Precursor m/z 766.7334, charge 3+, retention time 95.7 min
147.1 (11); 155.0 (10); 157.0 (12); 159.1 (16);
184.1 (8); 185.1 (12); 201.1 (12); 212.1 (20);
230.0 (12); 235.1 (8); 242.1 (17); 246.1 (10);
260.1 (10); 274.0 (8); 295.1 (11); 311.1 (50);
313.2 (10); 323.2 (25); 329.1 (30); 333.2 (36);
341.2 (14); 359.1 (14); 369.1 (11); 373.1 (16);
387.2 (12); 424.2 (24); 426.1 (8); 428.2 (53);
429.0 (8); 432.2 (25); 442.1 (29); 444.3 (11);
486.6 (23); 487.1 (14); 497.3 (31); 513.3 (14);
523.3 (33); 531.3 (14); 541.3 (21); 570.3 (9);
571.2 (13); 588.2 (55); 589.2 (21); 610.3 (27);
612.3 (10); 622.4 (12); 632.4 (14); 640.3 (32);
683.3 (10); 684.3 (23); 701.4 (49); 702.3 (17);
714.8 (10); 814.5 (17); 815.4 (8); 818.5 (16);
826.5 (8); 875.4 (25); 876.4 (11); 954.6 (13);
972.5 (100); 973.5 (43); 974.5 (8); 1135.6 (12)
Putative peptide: [+57.0215]-ATVVC[+57.0215]LISDFYPGSVTVVWK (75%)
Measured neutral mass: 2297.178 Da
Assignments: 147.1 (y1); 159.1 (imm W); 212.1 (b2-H2O); 230.0 (b2); 311.1 (b3-H2O); 329.1 (b3); 333.2 (y2); 428.2 (b4); 432.2 (y3); 513.3 (y4-H2O); 531.3 (y4); 570.3 (b5-H2O); 588.2 (b5); 589.2 (b5 M+1); 632.4 (y5); 683.3 (b6-H2O); 701.4 (b6); 702.3 (b6 M+1); 814.5 (b7); 815.4 (b7 M+1); 818.5 (y7); 875.4 (y8); 876.4 (y8 M+1); 972.5 (y9); 973.5 (y9 M+1); 1135.6 (y10)

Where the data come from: The proteins underwent trypsin digestion. Fragmentation technique: HCD. Low-resolution MS/MS; allow 0.5 m/z on fragment masses.